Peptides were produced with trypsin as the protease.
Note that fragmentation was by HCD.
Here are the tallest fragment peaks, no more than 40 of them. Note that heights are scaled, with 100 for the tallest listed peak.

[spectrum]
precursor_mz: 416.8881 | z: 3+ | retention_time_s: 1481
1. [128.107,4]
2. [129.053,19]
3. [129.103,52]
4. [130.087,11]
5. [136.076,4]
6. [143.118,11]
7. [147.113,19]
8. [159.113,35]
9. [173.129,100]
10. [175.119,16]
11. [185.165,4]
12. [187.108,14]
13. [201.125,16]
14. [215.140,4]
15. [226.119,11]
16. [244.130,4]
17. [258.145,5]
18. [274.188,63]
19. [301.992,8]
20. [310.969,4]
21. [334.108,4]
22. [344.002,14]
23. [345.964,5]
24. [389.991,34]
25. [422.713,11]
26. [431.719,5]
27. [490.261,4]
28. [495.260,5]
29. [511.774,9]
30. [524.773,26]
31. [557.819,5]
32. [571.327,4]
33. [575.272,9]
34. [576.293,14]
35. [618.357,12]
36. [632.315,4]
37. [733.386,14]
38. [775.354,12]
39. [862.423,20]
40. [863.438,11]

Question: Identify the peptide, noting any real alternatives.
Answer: SISVEDKTDVR (99%)

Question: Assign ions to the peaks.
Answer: internal SV-CO 159.113, a2 173.129, y1 175.119, internal SV 187.108, b2 201.125, internal DK 244.130, y2 274.188, y7-H2O++ 422.713, y7++ 431.719, y4 490.261, y9++ 524.773, y5 618.357, y6 733.386, y7 862.423

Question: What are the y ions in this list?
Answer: y1, y2, y4, y5, y6, y7 and y9.